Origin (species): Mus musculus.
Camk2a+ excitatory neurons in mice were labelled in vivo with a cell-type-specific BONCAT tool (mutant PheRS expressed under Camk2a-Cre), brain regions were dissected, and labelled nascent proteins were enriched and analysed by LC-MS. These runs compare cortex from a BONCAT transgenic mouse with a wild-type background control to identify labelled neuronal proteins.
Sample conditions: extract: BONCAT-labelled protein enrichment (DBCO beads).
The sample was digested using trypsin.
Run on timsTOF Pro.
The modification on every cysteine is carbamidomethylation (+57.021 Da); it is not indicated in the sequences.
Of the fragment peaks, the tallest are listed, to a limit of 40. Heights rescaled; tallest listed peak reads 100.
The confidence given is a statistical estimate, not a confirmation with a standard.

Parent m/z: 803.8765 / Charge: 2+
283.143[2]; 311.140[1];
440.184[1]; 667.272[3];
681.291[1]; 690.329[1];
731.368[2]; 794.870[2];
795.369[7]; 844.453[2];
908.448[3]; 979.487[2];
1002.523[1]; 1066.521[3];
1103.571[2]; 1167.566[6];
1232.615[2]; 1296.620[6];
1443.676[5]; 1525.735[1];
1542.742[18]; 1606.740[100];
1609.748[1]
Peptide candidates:
1) YFETSALKEDM(+15.99)TR 99%
Formula: C69H107N17O25S | Theoretical neutral mass: 1605.7345 Da | Precursor mass error: +2.5 ppm | Bonds covered: 8 of 12 | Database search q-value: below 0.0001
Peaks accounted for: 283.143: a2, 311.140: b2, 440.184: b3, 667.272: y5, 681.291: b6-H2O, 731.368: y6-CH4SO, 794.870: parent-H2O^2+, 795.369: y6, 844.453: y7-CH4SO, 908.448: y7, 979.487: y8, 1002.523: y9-CH4SO, 1066.521: y9, 1103.571: y10-CH4SO, 1167.566: y10, 1232.615: y11-CH4SO, 1296.620: y11, 1443.676: y12, 1606.740: parent